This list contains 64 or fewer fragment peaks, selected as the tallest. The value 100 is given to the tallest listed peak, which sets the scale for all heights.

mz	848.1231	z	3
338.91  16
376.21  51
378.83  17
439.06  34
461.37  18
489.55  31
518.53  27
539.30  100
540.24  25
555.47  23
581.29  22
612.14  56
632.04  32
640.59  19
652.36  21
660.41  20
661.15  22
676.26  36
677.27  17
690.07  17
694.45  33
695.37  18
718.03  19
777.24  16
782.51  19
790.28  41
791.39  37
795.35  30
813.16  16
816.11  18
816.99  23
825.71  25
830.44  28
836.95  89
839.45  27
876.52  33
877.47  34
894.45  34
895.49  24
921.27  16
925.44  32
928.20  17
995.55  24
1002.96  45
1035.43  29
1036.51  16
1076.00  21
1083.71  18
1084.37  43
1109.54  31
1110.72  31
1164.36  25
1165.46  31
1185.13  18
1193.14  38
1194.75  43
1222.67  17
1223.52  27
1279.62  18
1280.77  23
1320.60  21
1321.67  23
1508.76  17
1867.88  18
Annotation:
y(1) 376.21
y(2) 539.30
y(3) 676.26
y(4) 790.28
y(5) 921.27
y(5)²⁺ 461.37
y(6) 1035.43
y(7) 1164.36
y(9) 1320.60
y(9)²⁺ 661.15
y(14)²⁺ 925.44
y(17)²⁺ 1083.71
b(3) 581.29
b(4) 694.45
b(5) 795.35
b(6) 894.45
b(7) 995.55
b(8) 1109.54
b(8)²⁺ 555.47
b(9) 1222.67
b(9)²⁺ 612.14
b(10) 1279.62
b(10)²⁺ 640.59
b(11)²⁺ 690.07
b(16)²⁺ 1002.96
b(17)²⁺ 1084.37
b(6)-H2O or b(14)²⁺ 876.52
y(2) M+1 540.24
y(3) M+1 677.27
b(4) M+1 695.37
b(6) M+1 895.49
y(6) M+1 1036.51
First choice: (tmt)-FGFLTVTNLGVENMNHYK(tmt)
Match confidence: 99%
Modifications: a TMT 6/10/11-plex tag on the N-terminus and a TMT 6/10/11-plex tag on K18
Calculated mass: 2541.3456 Da
Mass error: +0.8 ppm
Intensity explained: 53%
Organism: Mus musculus

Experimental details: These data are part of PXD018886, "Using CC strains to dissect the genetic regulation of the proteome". Organism of origin: Mus musculus. Proteins were subjected to digestion with trypsin. MS2 spectra: CID, acquired on Orbitrap Fusion Lumos. MS2 resolution: low (0.5 m/z tolerance).